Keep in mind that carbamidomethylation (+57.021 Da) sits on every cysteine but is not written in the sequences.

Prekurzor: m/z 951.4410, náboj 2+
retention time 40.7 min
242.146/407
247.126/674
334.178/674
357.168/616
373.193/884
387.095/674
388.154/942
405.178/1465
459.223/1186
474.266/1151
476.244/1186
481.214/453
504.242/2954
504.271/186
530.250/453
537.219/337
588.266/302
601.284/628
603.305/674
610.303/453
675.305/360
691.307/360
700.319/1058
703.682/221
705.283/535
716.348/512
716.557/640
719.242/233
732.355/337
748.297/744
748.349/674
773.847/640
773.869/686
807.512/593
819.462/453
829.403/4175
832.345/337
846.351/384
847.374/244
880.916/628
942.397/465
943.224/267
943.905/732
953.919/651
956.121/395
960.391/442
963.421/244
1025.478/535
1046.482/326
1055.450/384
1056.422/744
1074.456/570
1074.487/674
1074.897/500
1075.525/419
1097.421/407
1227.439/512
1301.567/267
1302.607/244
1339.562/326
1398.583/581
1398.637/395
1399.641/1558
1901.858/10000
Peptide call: AAVDFPDEDLPEEVAER
Estimated confidence: 99%
Modified residues: none | Mass error: -0.8 ppm | Cleavages seen: 8 of 16 | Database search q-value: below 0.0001 | Taxon: Caulobacter vibrioides | Peptide ends: one end was not made by the enzyme
Marked peaks:
1901.86	parent+
829.40	y_7+
504.24	b_5+
459.22	int. VDFP
474.27	y_4+
603.31	y_5+
942.40	b_9-H2O+
960.39	b_9+
242.15	b_3+
1398.64	y_12+
1055.45	b_10-H2O+
691.31	y_12-NH3++
732.36	y_6+
1301.57	y_11+

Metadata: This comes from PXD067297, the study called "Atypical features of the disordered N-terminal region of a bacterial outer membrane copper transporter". This one is from Caulobacter vibrioides NA1000. Digest: trypsin. Data were collected on timsTOF Pro.